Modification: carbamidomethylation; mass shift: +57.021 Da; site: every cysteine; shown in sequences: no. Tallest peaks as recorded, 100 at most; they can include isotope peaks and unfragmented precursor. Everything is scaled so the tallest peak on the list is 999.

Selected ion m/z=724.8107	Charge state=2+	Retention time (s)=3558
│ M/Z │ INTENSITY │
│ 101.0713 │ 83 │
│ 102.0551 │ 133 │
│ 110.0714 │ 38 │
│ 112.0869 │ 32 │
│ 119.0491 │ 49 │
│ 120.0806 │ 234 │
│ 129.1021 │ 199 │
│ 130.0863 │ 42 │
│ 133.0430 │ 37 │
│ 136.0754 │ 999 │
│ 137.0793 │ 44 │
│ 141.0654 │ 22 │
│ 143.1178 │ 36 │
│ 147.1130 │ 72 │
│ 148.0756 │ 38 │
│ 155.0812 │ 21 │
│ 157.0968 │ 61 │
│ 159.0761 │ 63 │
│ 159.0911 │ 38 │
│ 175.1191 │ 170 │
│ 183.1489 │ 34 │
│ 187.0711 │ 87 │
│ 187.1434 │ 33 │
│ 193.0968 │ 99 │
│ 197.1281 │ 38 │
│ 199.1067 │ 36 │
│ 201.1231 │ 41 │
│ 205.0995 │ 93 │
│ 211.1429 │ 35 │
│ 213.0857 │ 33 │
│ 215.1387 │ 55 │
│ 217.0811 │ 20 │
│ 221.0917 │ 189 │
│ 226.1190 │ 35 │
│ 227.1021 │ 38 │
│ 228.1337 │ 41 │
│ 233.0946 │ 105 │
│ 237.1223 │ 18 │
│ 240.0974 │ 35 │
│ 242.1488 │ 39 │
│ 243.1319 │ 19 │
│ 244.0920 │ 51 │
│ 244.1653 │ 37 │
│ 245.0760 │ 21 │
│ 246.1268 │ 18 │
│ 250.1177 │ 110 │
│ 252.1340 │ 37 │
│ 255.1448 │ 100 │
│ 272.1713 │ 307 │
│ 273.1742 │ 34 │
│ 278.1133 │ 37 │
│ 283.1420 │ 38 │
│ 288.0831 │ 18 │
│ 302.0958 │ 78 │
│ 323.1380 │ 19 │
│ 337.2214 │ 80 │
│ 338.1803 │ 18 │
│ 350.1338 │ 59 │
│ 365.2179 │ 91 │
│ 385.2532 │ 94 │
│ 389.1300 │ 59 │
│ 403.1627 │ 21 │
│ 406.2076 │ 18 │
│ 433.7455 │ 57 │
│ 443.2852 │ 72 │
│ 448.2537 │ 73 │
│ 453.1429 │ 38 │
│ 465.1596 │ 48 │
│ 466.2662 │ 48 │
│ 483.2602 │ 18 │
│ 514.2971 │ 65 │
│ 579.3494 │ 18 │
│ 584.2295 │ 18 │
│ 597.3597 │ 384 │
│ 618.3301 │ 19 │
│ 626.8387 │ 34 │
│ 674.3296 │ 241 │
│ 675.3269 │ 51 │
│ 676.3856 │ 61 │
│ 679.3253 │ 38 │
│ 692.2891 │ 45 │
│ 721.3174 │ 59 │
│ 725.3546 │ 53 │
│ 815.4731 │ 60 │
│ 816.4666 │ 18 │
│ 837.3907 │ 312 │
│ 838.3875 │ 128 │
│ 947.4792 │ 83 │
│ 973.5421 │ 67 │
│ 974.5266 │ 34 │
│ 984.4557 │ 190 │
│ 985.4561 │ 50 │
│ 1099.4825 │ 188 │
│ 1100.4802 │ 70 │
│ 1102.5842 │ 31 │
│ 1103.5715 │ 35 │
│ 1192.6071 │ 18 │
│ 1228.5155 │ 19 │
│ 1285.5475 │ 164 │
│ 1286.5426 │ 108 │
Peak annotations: 102.0551 [imm E], 112.0869 [imm R-NH3], 120.0806 [imm F], 133.0430 [imm C(cam)], 136.0754 [imm Y], 137.0793 [imm Y M+1], 159.0761 [GE-CO internal], 175.1191 [y1], 183.1489 [IP-CO internal], 187.0711 [GE internal], 193.0968 [a2], 211.1429 [IP internal], 215.1387 [EI-CO internal], 217.0811 [ED-CO internal], 221.0917 [b2], 243.1319 [EI internal], 245.0760 [ED internal], 255.1448 [y2-NH3], 272.1713 [y2], 273.1742 [y2 M+1], 302.0958 [GED internal], 350.1338 [b3], 385.2532 [y3], 403.1627 [CEI internal], 453.1429 [YCE internal], 465.1596 [b4], 514.2971 [y4], 674.3296 [y5], 675.3269 [y5 M+1], 837.3907 [y6], 838.3875 [y6 M+1], 984.4557 [y7], 985.4561 [y7 M+1], 1099.4825 [y8], 1100.4802 [y8 M+1], 1228.5155 [y9], 1285.5475 [y10], 1286.5426 [y10 M+1]
Putative IDs:
1. YGEDFYCEIPR - almost certain, 99%
Precursor error: -0.7 ppm; Explained intensity: 59%; Bond coverage: 10 of 10; Protein: Ras GTPase-activating protein 3 (RASA3, Q14644); Residues: 61-71; Residues the ladder does not order: none

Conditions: The sample was obtained from Homo sapiens. Recorded for this sample: clinical group: rheumatoid arthritis; material: CD56+ NK cells; treatment: tocilizumab; time: 4 months; method: LC-MS/MS Q Exactive. Which fragmentation method? HCD.